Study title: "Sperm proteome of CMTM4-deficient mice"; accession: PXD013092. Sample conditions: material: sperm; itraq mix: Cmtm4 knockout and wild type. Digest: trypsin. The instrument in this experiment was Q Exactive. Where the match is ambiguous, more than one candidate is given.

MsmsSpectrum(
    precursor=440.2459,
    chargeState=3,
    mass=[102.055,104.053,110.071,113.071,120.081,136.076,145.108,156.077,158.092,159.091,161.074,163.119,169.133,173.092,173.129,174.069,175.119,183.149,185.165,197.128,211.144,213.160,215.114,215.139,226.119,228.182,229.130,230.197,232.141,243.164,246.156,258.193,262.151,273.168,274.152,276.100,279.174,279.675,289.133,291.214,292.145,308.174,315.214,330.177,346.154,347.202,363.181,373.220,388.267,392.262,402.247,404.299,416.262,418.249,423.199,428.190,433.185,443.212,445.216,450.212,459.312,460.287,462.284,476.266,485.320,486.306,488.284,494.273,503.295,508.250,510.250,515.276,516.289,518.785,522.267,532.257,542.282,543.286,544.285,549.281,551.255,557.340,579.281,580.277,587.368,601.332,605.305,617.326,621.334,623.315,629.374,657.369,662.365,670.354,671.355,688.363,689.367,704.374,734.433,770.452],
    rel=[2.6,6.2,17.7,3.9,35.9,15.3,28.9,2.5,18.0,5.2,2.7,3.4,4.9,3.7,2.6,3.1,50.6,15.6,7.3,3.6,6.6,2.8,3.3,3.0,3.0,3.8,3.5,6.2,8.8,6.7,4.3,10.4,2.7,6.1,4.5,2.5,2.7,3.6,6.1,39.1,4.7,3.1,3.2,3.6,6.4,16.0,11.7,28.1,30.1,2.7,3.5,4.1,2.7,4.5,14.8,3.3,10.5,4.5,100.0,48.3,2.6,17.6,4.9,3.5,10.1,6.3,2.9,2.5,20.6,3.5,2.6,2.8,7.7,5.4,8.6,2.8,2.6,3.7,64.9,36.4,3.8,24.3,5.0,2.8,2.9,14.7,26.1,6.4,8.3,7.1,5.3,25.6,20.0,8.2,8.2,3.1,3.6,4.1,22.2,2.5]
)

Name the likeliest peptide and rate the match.
(itraq4)-QGDVILVSGMR
ID confidence: very strong, 99%
Other contenders: nothing close

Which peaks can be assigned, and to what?
175.12 [y1], 363.18 [y3], 450.21 [y4], 549.28 [y5], 662.37 [y6], 273.17 [b1], 445.22 [b3], 544.29 [b4], 657.37 [b5], 770.45 [b6], 158.09 [y1-NH3], 289.13 [y2-NH3], 346.15 [y3-NH3], 433.19 [y4-NH3], 532.26 [y5-NH3], 515.28 [y10-NH3++], 428.19 [b3-NH3], 516.29 [a4], 629.37 [a5], 276.10 [internal SGM], 104.05 [immonium M], 145.11 [tag ion]

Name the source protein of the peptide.
Nuclear pore membrane glycoprotein 210-like (Nup210l, Q9D2F7), residues 209 to 219.